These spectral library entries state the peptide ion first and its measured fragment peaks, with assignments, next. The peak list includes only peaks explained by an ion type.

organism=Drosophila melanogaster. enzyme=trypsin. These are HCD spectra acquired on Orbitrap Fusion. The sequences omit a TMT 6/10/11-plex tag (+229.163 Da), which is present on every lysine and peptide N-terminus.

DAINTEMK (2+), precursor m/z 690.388
230.170 | 100 [whole tag]
317.202 | 17 [a1+]
345.197 | 41 [b1+]
376.275 | 44 [y1+]
388.239 | 18 [a2+]
416.234 | 44 [b2+]
501.323 | 12 [a3+]
507.316 | 23 [y2+]
529.318 | 24 [b3+]
636.358 | 10 [y3+]
643.361 | 20 [b4+]
737.406 | 14 [y4+]
744.408 | 10 [b5+]
845.456 | 6 [a6+]
851.449 | 23 [y5+]
873.451 | 18 [b6+]
964.533 | 8 [y6+]
1004.486 | 6 [b7+]
1035.569 | 13 [y7+]
Estimated probability: 0.90